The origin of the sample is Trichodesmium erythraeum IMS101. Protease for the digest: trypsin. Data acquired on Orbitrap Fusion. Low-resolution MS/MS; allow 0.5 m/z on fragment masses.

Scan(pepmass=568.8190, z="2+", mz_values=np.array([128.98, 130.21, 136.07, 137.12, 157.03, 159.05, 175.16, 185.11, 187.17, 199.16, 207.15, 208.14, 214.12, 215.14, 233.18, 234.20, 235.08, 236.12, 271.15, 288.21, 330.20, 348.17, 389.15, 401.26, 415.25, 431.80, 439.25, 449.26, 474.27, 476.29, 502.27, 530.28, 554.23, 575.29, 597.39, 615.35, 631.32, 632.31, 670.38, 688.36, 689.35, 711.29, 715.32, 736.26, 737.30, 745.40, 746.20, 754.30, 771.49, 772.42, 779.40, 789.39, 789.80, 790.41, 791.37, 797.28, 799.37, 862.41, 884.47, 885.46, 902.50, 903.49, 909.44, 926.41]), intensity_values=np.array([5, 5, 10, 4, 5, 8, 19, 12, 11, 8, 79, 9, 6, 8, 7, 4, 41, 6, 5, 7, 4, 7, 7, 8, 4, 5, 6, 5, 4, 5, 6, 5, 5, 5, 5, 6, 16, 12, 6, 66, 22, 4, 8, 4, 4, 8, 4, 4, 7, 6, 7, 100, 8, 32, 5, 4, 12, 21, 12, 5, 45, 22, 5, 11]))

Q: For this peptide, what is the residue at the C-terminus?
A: Arginine, i.e. R.

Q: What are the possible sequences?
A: {"SFLTGTEILR": "99%"}

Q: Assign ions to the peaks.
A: 175.16 -> y1 | 288.21 -> y2 | 401.26 -> y3 | 530.28 -> y4 | 631.32 -> y5 | 688.36 -> y6 | 789.39 -> y7 | 902.50 -> y8 | 235.08 -> b2 | 348.17 -> b3 | 449.26 -> b4 | 736.26 -> b7 | 157.03 -> y1-H2O | 271.15 -> y2-NH3 | 670.38 -> y6-H2O | 771.49 -> y7-H2O | 884.47 -> y8-H2O | 330.20 -> b3-H2O | 207.15 -> a2 | 689.35 -> y6 iso1 | 903.49 -> y8 iso1